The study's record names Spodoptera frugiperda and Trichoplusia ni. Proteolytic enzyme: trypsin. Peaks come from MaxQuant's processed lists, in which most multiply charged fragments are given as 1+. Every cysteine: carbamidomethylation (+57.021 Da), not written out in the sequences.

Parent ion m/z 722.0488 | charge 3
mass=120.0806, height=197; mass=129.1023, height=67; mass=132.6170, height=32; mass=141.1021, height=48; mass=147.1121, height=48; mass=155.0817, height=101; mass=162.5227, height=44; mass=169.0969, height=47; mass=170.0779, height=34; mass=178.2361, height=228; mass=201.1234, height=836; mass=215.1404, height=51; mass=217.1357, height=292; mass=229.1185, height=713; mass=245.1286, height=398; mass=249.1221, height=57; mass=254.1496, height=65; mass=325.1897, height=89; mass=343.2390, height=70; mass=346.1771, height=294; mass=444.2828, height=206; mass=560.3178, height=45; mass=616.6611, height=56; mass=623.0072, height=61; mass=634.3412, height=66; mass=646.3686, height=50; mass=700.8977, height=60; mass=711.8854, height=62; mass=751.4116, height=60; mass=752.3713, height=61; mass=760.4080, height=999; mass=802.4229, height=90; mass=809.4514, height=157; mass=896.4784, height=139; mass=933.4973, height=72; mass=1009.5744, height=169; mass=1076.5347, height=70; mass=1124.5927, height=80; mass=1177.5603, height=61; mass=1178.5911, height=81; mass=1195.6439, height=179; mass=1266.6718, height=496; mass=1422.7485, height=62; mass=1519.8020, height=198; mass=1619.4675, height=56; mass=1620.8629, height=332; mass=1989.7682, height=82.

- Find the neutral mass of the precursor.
  Mass (neutral) 2163.125 Da, computed as (m/z − 1.00728) × 3.

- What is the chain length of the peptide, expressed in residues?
  Its length is 21 residues.

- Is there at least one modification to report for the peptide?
  Nope.

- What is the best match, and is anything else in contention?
  DIAPFTPGVAADLSHLDTPVK
Assignment confidence: 0.99
Other contenders: none in contention

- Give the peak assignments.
  y(1) = 147.1121, y(3) = 343.2390, y(4) = 444.2828, y(7) = 809.4514, y(8) = 896.4784, y(9) = 1009.5744, y(10) = 1124.5927, y(11) = 1195.6439, y(12) = 1266.6718, y(14) = 1422.7485, y(14) 2+ = 711.8854, y(15) = 1519.8020, y(15) 2+ = 760.4080, y(16) = 1620.8629, b(2) = 229.1185, y(1)-H2O = 129.1023, y(11)-NH3 = 1178.5911, y(15)-H2O 2+ = 751.4116, y(16)-NH3 2+ = 802.4229, a(2) = 201.1234, internal-AP-CO = 141.1021, internal-PG = 155.0817, internal-AP = 169.0969, internal-PF-CO = 217.1357, internal-PF = 245.1286, internal-FT = 249.1221, internal-PGV = 254.1496, internal-PGVA = 325.1897, internal-PFT = 346.1771, immonium F = 120.0806

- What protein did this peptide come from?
  Malate dehydrogenase (LOC113495992, A0A7E5VRR1, Trichoplusia ni), residues 61 to 81.

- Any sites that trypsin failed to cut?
  No site was missed.

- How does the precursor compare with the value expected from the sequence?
  By calculation the m/z is 722.0477, which means an error of +1.6 ppm.

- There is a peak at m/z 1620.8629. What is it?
  The signal at m/z 1620.8629 is annotated y(16): the last 16 residues (TPGVAADLSHLDTPVK), charge 1+.